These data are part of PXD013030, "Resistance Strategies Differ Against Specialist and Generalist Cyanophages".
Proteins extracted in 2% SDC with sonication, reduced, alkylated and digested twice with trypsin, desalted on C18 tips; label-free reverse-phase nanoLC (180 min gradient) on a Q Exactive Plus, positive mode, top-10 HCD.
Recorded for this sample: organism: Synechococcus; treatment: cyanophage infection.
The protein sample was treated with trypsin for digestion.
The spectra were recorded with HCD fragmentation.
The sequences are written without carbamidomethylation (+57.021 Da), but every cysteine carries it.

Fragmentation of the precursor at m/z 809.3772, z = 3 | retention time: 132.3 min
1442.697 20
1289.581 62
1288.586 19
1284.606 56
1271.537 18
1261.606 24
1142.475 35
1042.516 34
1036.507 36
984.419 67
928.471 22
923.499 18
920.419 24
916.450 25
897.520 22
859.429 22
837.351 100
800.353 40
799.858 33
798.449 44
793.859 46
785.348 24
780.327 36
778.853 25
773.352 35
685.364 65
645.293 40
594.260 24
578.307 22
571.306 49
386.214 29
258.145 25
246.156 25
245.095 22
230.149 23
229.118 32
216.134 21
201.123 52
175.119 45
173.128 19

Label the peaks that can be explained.
175.119 is y1, 201.123 is a2, 229.118 is b2, 578.307 is b11(2+), 594.260 is y5, 773.352 is y8-CH4SO, 780.327 is y7, 785.348 is y15(2+), 837.351 is y8, 920.419 is y9-CH4SO, 928.471 is b9, 984.419 is y9, 1042.516 is b10, 1142.475 is y11, 1271.537 is y12, 1442.697 is b14

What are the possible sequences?
DLSKPSTQANLESAFGGESM(+15.99)ANR - 0.99

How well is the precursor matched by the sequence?
The theoretical value, m/z 809.3799, yields a relative error of -3.4 ppm.

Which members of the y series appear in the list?
y1, y5, y7, y8, y9, y11, y12 and y15.